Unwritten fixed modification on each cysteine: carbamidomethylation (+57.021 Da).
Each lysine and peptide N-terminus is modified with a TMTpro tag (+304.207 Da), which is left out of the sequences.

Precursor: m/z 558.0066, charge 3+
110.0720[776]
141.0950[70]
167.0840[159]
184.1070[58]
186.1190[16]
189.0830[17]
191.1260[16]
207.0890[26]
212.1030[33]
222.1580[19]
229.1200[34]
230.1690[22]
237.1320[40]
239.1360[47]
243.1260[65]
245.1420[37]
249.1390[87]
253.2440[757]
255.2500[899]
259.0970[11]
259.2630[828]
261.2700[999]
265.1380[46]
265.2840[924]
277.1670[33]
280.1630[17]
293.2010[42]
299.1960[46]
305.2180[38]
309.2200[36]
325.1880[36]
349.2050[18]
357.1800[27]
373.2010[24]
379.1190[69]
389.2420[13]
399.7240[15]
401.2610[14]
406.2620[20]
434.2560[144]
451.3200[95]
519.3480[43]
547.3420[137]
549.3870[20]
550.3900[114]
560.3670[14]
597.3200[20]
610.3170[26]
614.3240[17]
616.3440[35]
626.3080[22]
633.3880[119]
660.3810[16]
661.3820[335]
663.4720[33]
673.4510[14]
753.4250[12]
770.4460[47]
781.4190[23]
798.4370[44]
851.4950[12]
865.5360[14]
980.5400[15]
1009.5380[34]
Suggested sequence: ELNHPNIVK
Assignment confidence: secure, 99%
Chemical formula: C63[13C]14H128N16[15N]4O20; Monoisotopic mass: 1670.9965 Da; Precursor error: +0.9 ppm; Matched intensity: 26%; Bond coverage: 7 of 8
Matched peaks: 110.0720 Imm-H, 325.1880 int PNI, 399.7240 b4++, 406.2620 a1, 434.2560 b1, 451.3200 y1, 519.3480 a2, 547.3420 b2, 550.3900 y2, 633.3880 a3, 661.3820 b3, 663.4720 y3, 770.4460 a4, 781.4190 b4-NH3, 798.4370 b4, 1009.5380 b6

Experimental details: The sample was obtained from Cricetulus griseus. Recorded for this sample: run type: fraction series; strain: CHO-K1 GS; material: cells; extract: tryptic peptides, high pH reversed-phase fraction; fraction: fraction 3. Proteins were cut into peptides with trypsin. For these measurements the instrument was timsTOF Pro.